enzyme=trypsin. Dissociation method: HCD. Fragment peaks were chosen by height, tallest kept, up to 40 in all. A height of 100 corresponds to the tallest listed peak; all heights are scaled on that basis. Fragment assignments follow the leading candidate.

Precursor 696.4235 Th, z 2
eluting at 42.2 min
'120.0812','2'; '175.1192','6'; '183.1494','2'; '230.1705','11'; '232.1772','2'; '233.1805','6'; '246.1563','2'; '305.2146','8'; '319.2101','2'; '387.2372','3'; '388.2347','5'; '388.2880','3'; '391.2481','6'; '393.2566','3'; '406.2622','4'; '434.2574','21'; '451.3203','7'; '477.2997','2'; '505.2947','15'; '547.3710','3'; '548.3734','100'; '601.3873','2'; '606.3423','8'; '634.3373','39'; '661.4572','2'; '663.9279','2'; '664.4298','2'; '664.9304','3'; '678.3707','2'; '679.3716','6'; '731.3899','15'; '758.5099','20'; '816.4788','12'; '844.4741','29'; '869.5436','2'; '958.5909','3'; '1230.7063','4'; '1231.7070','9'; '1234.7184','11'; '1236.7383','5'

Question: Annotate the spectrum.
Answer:
305.2146 whole tag
406.2622 a1
434.2574 b1
451.3203 y1
477.2997 a2
505.2947 b2
548.3734 y2
606.3423 a3
634.3373 b3
661.4572 y3
731.3899 b4
758.5099 y4
816.4788 a5
844.4741 b5
869.5436 y5-H2O
958.5909 y6

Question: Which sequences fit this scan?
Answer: (+304.21)-EAEPIPK(+304.21)
ID confidence: 0.99

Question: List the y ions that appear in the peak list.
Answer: y1, y2, y3, y4 and y6.